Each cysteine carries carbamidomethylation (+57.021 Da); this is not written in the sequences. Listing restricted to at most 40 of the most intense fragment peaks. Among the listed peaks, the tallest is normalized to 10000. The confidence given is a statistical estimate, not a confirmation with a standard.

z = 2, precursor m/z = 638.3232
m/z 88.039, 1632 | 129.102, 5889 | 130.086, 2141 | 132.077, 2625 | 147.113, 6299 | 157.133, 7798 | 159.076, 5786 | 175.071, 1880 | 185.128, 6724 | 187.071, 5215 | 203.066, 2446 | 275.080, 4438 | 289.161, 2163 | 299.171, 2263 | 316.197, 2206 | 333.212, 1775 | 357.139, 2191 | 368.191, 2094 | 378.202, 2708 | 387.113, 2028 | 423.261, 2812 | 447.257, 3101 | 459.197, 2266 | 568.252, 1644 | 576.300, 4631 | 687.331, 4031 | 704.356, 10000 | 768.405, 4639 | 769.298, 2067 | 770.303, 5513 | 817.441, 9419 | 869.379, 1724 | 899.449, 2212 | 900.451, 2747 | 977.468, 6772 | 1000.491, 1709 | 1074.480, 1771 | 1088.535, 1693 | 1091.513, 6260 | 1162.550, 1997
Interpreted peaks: 129.102 = y1-H2O, 130.086 = y1-NH3, 147.113 = y1, 157.133 = a2, 185.128 = b2, 275.080 = internal NC, 299.171 = b3, 333.212 = y3, 447.257 = y4, 459.197 = b4, 576.300 = y5, 687.331 = y6-NH3, 704.356 = y6, 817.441 = y7, 977.468 = y8, 1074.480 = y9-NH3, 1091.513 = y9, 1162.550 = y10
Likeliest peptide: LANCIQENSVK
Confidence in the match: almost certain
Theoretical neutral mass: 1274.6289 Da | Precursor mass error: +2.3 ppm | Intensity explained: 59% | Backbone bonds with an ion: 9 of 10 | Source protein: Transgelin (100123559, A0A7M7G979) | Position in protein: 65-75 | Organism: Nasonia vitripennis

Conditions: This one is from Nasonia vitripennis. Proteolytic enzyme: trypsin. The measurements were made on Q Exactive HF.